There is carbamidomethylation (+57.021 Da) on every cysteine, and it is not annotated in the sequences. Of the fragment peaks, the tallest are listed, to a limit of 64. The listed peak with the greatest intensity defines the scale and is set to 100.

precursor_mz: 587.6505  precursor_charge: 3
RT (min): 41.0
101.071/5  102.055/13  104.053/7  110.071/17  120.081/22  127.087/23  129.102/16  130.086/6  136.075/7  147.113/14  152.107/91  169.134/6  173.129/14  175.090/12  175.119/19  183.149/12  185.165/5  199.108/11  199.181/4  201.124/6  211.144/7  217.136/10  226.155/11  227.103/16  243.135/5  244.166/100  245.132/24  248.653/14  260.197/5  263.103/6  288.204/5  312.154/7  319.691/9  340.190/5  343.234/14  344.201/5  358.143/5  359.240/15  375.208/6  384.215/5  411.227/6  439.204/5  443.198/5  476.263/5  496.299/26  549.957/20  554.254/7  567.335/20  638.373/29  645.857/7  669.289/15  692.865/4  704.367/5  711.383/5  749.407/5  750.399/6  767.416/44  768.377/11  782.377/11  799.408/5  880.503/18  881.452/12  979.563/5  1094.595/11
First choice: LPEMK(+68.03)DVIEAAHALR
Match confidence: firm
PTMs: crotonylation on K5; Intensity explained: 43%; From protein: 1-phosphofructokinase (fruK, P0AEX1); Protein positions: 199-213; Stretches of unproven order: none
Explained peaks: immonium E 102.055; immonium M 104.053; immonium H 110.071; y1 175.119; a2 183.149; b2 211.144; y4^2 248.653; y2 288.204; y6^2 319.691; b3 340.190; internal PEM 358.143; y3 359.240; y7-18^2 375.208; y7^2 384.215; internal K(+68.03)DV 411.227; internal MK(+68.03)D 443.198; y4 496.299; y14^3 549.957; y5 567.335; y6 638.373; y11^2 645.857; internal PEMK(+68.03)D 669.289; y12^2 711.383; y7-18 749.407; y7 767.416; b6 782.377; y8 880.503; b7 881.452; y9 979.563; y10 1094.595

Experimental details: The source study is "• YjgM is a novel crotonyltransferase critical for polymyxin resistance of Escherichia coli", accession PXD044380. Sample species: Escherichia coli. Recorded for this sample: material: whole-cell protein; genotype: wild type; extract: crotonyl-lysine peptide enrichment. enzyme=trypsin. Acquisition details: instrument Q Exactive, fragmentation HCD.